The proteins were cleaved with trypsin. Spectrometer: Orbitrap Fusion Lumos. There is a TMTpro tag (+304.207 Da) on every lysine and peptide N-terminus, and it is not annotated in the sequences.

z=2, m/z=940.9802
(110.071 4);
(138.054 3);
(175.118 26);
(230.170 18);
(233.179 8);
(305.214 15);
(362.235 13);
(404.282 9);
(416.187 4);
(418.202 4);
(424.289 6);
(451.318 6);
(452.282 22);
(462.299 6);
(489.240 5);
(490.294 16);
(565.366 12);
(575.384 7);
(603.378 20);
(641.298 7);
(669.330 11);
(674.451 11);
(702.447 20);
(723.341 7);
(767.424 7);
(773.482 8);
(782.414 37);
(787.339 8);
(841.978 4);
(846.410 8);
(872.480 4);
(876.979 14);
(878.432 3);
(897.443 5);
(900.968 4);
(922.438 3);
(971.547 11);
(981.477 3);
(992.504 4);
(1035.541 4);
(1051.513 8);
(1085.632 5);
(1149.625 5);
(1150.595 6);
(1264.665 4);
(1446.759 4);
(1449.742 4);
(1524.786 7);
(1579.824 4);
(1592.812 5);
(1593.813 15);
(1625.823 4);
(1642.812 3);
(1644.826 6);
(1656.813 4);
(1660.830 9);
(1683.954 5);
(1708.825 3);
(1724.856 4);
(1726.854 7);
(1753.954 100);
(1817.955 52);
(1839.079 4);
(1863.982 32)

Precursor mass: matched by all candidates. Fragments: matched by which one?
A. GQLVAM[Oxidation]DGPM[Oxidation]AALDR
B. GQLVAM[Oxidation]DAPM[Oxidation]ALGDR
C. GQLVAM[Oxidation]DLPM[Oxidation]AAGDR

Option: C; peptide: GQLVAM[Oxidation]DLPM[Oxidation]AAGDR. Matching b and y ions: 8 for A, 8 for B and 10 for C.

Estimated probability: 99%
Matched peaks: 175.12 [y1], 305.21 [cleaved tag], 362.24 [b1], 418.20 [y4], 462.30 [a2], 489.24 [y5], 490.29 [b2], 575.38 [a3], 603.38 [b3], 669.33 [y7-CH4SO], 674.45 [a4], 702.45 [b4], 773.48 [b5], 782.41 [y8-CH4SO], 846.41 [y8], 897.44 [y9-CH4SO], 971.55 [b7-CH4SO], 1035.54 [b7]